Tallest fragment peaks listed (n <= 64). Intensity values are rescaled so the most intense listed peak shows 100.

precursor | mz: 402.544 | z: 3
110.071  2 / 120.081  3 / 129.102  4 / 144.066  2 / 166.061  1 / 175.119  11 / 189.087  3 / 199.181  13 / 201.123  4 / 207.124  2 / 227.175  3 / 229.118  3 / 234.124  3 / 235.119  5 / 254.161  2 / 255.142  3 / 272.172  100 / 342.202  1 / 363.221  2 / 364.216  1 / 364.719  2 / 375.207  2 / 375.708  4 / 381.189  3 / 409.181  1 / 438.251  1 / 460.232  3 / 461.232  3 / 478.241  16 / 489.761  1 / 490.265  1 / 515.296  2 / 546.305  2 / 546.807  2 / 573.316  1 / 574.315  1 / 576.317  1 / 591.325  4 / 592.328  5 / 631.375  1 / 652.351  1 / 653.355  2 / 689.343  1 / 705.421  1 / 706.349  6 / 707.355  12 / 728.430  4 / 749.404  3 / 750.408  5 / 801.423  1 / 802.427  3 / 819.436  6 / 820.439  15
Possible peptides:
1. DTNFPNEIKK (prob. 90%)
Modifications: none
Molecular formula: C53H84N14O18
Calculated mass: 1204.6088 Da
Intensity explained: 6%
Cleavages seen: 3 of 9
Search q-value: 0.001
Protein: Uncharacterized protein (Amuc_0338, B2UMX1)
Protein positions: 185-194
Order not shown by the fragments: D1-N3, N6-K10
Fragment matches:
  120.081 imm F
  129.102 y1-H2O
  189.087 a2
  364.719 y6^2
  438.251 y7^2
  631.375 y5
  728.430 y6
Likely co-fragmented peptide: ILDLPHKDPR (3+, m/z 401.90): y1 175.119, b2 227.175, y2 272.172, b3 342.202, y4 515.296, y5 652.351, y6 749.404

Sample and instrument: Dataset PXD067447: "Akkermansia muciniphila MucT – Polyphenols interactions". Species: Akkermansia muciniphila ATCC BAA-835. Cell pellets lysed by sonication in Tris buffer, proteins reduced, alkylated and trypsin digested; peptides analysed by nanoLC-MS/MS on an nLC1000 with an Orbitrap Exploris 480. Experimental condition: strain: MucT (ATCC BAA-835); material: cells; medium: basal medium; treatment: vehicle control; time: 12 h. Protease used: trypsin. Acquisition: HCD on Orbitrap Exploris 480.